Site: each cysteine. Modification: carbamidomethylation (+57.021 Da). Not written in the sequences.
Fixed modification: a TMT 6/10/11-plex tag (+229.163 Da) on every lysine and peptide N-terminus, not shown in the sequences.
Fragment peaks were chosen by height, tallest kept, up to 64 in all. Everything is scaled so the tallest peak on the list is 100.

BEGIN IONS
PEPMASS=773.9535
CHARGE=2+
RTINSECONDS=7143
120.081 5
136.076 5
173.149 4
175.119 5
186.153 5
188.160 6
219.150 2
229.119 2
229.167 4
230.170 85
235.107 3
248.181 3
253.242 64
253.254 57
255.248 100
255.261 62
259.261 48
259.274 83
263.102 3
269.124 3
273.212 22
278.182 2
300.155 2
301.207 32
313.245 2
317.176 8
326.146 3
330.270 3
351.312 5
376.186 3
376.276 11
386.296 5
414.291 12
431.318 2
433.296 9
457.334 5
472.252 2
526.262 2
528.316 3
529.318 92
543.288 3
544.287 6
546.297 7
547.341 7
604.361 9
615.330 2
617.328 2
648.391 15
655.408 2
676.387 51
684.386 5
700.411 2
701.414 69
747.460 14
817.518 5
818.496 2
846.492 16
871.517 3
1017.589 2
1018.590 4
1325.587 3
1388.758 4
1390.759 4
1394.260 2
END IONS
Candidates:
- ALDFVAPGNGK, 99%
PTMs: only the fixed ones; Molecular formula: C65[13C]8H117N15[15N]2O19; Monoisotopic mass: 1545.8921 Da; Mass error: +0.2 ppm; Matched intensity: 46%; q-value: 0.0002; Neutral mass: 1545.892 Da; Stretches of unproven order: V5-A6
Peak labels:
  120.081 immonium F
  230.170 intact tag
  269.124 int. PGN
  273.212 a1
  301.207 b1
  326.146 int. PGNG
  376.186 int. LDF
  376.276 y1
  386.296 a2
  414.291 b2
  433.296 y2
  529.318 b3
  547.341 y3
  604.361 y4
  648.391 a4
  676.387 b4
  684.386 y5-NH3
  701.414 y5
  818.496 a6
  846.492 b6
  871.517 y7
  1018.590 y8

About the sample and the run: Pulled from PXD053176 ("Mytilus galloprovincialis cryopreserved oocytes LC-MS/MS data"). Species of origin: Mytilus galloprovincialis. Sample details: material: oocytes; multiplexed conditions: seawater control, DMSO 1.5 M, ethylene glycol 1.5 M, each cryoprotectant with flash freezing or monitored slow freezing; fraction: 5. The digestion used trypsin. These spectra were measured on LTQ Orbitrap Elite.